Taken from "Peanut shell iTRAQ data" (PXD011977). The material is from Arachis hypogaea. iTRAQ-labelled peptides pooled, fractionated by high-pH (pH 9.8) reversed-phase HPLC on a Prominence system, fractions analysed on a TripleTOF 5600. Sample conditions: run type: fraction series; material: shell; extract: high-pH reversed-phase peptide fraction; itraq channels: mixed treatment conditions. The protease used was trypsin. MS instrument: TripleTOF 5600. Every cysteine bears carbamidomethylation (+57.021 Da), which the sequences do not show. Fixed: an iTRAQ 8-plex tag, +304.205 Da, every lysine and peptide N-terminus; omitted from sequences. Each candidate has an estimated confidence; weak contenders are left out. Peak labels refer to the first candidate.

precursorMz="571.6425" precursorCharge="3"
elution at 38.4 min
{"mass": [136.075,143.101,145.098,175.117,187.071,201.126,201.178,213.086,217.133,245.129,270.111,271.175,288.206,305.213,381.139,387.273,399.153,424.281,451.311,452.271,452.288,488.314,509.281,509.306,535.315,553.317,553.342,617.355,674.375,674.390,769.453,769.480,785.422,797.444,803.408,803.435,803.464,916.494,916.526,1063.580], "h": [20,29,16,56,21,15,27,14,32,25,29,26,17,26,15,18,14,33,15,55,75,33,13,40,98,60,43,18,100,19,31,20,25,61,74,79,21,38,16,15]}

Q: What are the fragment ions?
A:
175.117: y1
288.206: y2
387.273: y3
488.314: y4
617.355: y5
674.390: y6
803.435: y7
916.494: y8
1063.580: y9
452.288: b1
797.444: b4
271.175: y2-NH3
785.422: y7-H2O
535.315: b2-H2O
424.281: a1
769.453: a4
187.071: internal-EG
217.133: internal-PF-CO
245.129: internal-PF
305.213: whole tag

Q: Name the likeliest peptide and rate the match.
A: FTPFIEGETVIR
Estimated probability: 0.99

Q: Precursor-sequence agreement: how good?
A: By calculation the m/z is 571.6557, which means an error of -23.0 ppm.

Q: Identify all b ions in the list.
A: b1 and b4.

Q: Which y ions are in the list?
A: y1, y2, y3, y4, y5, y6, y7, y8 and y9.